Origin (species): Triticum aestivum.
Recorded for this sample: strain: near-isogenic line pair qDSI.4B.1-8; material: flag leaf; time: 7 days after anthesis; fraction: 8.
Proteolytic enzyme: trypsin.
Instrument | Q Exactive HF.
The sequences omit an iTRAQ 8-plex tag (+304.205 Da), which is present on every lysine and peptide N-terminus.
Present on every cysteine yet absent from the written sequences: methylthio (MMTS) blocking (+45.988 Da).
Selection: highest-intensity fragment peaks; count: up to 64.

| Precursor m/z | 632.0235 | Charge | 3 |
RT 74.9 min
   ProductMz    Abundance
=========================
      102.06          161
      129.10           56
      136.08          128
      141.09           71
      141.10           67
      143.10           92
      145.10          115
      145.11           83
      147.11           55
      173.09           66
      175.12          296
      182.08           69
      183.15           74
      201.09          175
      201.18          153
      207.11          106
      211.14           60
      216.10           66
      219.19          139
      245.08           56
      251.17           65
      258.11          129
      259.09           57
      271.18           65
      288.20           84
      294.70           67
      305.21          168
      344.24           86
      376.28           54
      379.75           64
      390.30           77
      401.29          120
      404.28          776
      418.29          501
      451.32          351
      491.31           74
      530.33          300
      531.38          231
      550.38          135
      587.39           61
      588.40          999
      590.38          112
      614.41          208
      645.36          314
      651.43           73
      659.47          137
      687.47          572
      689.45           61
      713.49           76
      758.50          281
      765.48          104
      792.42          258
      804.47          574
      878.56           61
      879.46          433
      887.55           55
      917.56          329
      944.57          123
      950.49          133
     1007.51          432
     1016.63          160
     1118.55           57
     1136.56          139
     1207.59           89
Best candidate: LLGVAEGASFDEILR [99%]
Calculated monoisotopic mass: 1893.0514 Da | Mass error: -1.5 ppm | Matched intensity: 58% | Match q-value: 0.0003 | Measured neutral mass: 1893.049 Da | Residues whose order the peaks leave open: none
Fragment matches: y1 175.12, y2 288.20, y3 401.29, y4 530.33, y5 645.36, y6 792.42, y7 879.46, y8 950.49, y9 1007.51, y10 1136.56, y11 1207.59, b1 418.29, b2 531.38, b3 588.40, b4 687.47, b5 758.50, b6 887.55, b7 944.57, y2-NH3 271.18, y10-H2O 1118.55, a1 390.30, a4 659.47, int AE-CO 173.09, int AE 201.09, int GAS 216.10, int DE 245.08, int AEG 258.11, imm. E 102.06, intact tag 305.21